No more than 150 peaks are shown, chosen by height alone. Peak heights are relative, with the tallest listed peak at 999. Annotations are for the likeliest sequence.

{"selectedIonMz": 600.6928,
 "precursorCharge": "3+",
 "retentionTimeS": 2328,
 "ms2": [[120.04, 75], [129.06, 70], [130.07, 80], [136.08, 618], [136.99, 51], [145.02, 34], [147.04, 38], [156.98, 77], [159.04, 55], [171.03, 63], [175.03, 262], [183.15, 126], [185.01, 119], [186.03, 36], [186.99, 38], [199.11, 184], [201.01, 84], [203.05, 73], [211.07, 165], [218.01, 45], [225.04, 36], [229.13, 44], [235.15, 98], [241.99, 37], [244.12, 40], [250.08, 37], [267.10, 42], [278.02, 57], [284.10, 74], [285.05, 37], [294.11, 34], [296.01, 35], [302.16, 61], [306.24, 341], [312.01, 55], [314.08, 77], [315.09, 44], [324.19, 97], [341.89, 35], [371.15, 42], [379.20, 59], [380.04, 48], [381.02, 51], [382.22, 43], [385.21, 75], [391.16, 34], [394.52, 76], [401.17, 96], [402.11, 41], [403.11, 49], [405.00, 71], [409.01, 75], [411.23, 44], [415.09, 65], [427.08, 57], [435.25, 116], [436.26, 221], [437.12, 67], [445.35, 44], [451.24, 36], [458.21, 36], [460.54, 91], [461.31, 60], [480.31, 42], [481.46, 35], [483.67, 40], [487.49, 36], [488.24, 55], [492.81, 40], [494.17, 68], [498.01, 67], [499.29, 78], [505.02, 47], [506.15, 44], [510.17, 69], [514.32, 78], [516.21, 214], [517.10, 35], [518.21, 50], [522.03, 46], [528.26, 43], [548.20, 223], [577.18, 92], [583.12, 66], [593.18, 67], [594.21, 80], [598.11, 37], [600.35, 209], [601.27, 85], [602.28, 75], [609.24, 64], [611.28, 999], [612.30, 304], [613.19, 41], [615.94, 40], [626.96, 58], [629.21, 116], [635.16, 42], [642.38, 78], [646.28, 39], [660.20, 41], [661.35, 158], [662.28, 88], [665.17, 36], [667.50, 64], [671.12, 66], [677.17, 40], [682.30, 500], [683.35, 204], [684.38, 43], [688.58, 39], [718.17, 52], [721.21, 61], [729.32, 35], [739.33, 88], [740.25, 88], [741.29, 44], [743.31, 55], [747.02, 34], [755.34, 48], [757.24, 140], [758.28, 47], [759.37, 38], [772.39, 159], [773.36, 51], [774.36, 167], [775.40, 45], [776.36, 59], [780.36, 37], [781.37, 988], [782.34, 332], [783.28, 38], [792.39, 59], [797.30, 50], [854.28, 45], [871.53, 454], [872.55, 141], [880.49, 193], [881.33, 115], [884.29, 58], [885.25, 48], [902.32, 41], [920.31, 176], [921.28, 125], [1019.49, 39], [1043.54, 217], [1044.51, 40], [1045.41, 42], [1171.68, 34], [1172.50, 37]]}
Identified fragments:
  175.03 y1
  401.17 y3
  201.01 y3++
  514.32 y4
  611.28 y5
  306.24 y5++
  682.30 y6
  781.37 y7
  880.49 y8
  1043.54 y9
  1171.68 y10
  203.05 b2
  403.11 b4
  516.21 b5
  629.21 b6
  757.24 b7
  920.31 b8
  460.54 b8++
  1019.49 b9
  185.01 b2-H2O
  739.33 b7-H2O
  136.08 imm(Y)
  517.10 b5 isotope
  612.30 y5 isotope
  683.35 y6 isotope
  758.28 b7 isotope
  782.34 y7 isotope
  881.33 y8 isotope
  921.28 b8 isotope
  1044.51 y9 isotope
Call: TTEALLQYVVAPLILR
Certainty: secure
Runners-up: -
PTMs: none | Theoretical neutral mass: 1799.0557 Da | Mass error: +0.5 ppm | Share of listed intensity explained: 45% | Bond coverage: 12 of 15 | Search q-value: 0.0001 | Protein's organism: Drosophila melanogaster | Precursor neutral mass: 1799.057 Da | Residues whose order the peaks leave open: E3-A4

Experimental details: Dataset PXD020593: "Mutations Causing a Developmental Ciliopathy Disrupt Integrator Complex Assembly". The study's record names Drosophila melanogaster and Homo sapiens. Experimental condition: strain: S2. Enzyme used for proteolysis: trypsin. Acquisition was done on Orbitrap Fusion. Expect fragment mass errors of up to 0.5 m/z.